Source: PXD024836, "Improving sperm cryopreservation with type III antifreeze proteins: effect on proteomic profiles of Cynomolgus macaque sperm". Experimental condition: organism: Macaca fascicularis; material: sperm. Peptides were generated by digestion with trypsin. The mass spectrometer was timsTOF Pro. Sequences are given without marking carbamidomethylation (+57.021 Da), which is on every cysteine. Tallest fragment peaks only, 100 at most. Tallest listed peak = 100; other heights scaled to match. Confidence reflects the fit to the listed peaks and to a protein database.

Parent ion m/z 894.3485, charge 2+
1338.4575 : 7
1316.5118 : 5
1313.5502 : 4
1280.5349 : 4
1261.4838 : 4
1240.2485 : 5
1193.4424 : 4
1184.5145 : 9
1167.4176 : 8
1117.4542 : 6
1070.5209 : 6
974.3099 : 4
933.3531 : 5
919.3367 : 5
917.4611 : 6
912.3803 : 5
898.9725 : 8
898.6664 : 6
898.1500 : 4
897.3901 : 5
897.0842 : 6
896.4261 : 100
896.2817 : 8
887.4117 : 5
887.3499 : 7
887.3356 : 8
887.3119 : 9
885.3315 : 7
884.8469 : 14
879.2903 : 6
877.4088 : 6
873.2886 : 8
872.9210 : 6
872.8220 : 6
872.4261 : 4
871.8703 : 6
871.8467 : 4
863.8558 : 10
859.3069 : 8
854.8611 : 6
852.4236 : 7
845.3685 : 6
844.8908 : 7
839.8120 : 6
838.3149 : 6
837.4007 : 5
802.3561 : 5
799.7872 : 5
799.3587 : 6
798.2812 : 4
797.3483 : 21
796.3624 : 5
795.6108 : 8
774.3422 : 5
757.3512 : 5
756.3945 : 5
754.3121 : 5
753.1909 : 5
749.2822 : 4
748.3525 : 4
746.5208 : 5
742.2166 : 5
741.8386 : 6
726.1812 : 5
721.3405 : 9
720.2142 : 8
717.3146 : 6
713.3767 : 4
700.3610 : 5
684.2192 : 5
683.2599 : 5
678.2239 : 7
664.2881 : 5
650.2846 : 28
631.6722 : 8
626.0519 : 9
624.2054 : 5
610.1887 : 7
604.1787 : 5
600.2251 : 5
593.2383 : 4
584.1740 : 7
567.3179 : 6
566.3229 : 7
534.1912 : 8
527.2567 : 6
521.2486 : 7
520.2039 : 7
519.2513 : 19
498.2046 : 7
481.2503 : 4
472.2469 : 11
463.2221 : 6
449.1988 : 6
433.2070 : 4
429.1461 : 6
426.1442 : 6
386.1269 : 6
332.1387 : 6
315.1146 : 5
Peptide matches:
1. GPCCENCLFMSQER | medium
Precursor neutral mass: 1786.682 Da
Peak annotations: y5+ = 650.2846, y6+ = 797.3483, y4+ = 519.2513, y9+ = 1184.5145, b11-H2O+ = 1338.4575, prec-H2O++ = 885.3315, b3+ = 315.1146, b5+ = 604.1787, y10+ = 1313.5502, b8-NH3+ = 974.3099